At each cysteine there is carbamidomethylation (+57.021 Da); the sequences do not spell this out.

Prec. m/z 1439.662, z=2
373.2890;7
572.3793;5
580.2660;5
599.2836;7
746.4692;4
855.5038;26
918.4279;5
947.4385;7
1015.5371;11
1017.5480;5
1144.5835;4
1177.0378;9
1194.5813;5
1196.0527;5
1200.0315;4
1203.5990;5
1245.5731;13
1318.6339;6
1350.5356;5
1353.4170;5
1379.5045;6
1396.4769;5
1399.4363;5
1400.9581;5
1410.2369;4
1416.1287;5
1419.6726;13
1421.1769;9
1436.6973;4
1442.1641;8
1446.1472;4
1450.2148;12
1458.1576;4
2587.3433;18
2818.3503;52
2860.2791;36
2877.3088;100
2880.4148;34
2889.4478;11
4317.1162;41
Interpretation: (-17.03)-QSTNIASNFEGLACNSGECPWQAILK
Confidence: uncertain
Precursor neutral mass: 2877.309 Da
Interpreted peaks: [(572.3793, "y5"), (580.2660, "b6-H2O"), (855.5038, "y7"), (1015.5371, "y8"), (1144.5835, "y9"), (1245.5731, "b12")]

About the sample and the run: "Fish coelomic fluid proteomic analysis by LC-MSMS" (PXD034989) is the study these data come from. Digestion of the proteins employed trypsin. Instrument | timsTOF Pro.